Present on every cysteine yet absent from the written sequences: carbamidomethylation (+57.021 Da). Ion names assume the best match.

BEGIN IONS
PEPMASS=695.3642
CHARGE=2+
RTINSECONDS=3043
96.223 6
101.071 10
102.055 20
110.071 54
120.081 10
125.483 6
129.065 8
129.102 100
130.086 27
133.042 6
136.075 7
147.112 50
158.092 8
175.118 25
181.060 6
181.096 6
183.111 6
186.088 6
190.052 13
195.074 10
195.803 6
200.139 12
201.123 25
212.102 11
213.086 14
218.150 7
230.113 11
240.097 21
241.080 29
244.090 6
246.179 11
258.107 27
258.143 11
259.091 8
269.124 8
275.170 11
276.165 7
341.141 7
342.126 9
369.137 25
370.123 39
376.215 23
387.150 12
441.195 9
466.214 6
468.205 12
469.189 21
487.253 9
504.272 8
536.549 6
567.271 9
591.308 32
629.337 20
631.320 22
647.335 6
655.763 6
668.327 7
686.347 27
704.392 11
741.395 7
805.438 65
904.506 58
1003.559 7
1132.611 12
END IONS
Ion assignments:
101.07 → a1
102.06 → imm(E)
129.10 → y1-H2O
130.09 → y1-NH3
147.11 → y1
183.11 → internal-VT-H2O
201.12 → internal-VT
230.11 → a2
240.10 → b2-H2O
241.08 → b2-NH3
258.11 → b2
258.14 → y2-NH3
259.09 → internal-EE
275.17 → y2
369.14 → b3-H2O
370.12 → b3-NH3
376.22 → y3
387.15 → b3
468.21 → b4-H2O
469.19 → b4-NH3
487.25 → y4-NH3
504.27 → y4
567.27 → b5-H2O
591.31 → y5
668.33 → b6-H2O
704.39 → y6
805.44 → y7
904.51 → y8
1132.61 → y10
Sequence: QEEVVTLSQTQK (0.99)
Precursor error: -0.6 ppm
Matched intensity: 64%
Bond coverage: 10 of 11
Neutral mass: 1388.714 Da
Residues whose order the peaks leave open: Q1-E2

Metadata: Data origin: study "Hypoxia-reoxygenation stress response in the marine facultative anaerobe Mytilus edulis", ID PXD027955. Sample: Mytilus edulis. The sample: material: digestive gland mitochondria; extract: phosphoprotein enrichment; treatment: normoxic control. The proteins underwent trypsin digestion. Tandem mass spectra were obtained on Q Exactive.